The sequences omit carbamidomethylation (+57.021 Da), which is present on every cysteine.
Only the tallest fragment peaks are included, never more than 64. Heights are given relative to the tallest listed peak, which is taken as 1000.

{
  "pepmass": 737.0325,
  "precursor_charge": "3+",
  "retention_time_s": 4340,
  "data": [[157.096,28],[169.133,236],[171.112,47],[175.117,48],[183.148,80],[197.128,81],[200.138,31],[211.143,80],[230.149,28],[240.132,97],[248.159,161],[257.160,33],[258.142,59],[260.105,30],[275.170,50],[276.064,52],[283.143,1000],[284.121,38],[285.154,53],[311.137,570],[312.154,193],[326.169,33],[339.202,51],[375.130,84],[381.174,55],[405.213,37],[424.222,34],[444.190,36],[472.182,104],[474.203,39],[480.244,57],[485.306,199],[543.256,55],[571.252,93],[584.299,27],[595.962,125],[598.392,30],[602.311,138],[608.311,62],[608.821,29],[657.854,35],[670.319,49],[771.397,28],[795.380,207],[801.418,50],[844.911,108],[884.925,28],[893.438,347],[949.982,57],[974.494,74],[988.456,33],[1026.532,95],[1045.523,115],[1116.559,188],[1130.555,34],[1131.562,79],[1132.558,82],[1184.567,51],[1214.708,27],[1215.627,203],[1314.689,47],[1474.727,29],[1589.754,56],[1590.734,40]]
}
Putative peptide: FYLPVDCVVAASREPGAETK
Match probability: 0.99
Modified residues: only the fixed ones
Calculated mass: 2208.0885 Da
Mass error: -5.8 ppm
Share of listed intensity explained: 76%
Backbone bonds with an ion: 12 of 19
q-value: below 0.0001
Protein: Phosphoglycerate kinase (pgk, A0A0K2G913)
Location: 264-283
Protein's organism: Nitrospira moscoviensis
Observed mass: 2208.076 Da
Residues whose order the peaks leave open: F1-Y2, S12-E14, P15-E18, T19-K20
Fragment ions:
248.159: y2
602.311: y6
974.494: y9
1045.523: y10
1116.559: y11
1215.627: y12
608.311: y12^2
1314.689: y13
657.854: y13^2
1474.727: y14
1589.754: y15
795.380: y15^2
844.911: y16^2
893.438: y17^2
595.962: y17^3
949.982: y18^2
311.137: b2
424.222: b3
230.149: y2-H2O
584.299: y6-H2O
884.925: y17-NH3^2
283.143: a2
169.133: internal PV-CO
171.112: internal VA
183.148: internal LP-CO
197.128: internal PV
211.143: internal LP
260.105: internal CV
276.064: internal DC
284.121: internal EPG
312.154: internal PVD
375.130: internal VDC
472.182: internal PVDC
474.203: internal VDCV
571.252: internal PVDCV
670.319: internal PVDCVV

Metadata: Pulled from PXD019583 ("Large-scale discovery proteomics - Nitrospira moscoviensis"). Derived from Nitrospira moscoviensis. Sample conditions: run type: fraction series; strain: M-1; genome: NZ_CP011801.1; material: cells; medium: NOB mineral salts medium with nitrite; setting: membrane bioreactor, steady state; extract: soluble protein fraction, high pH reversed-phase fractionated; fraction: high pH fraction 6. Digest: trypsin. MS used: Q Exactive.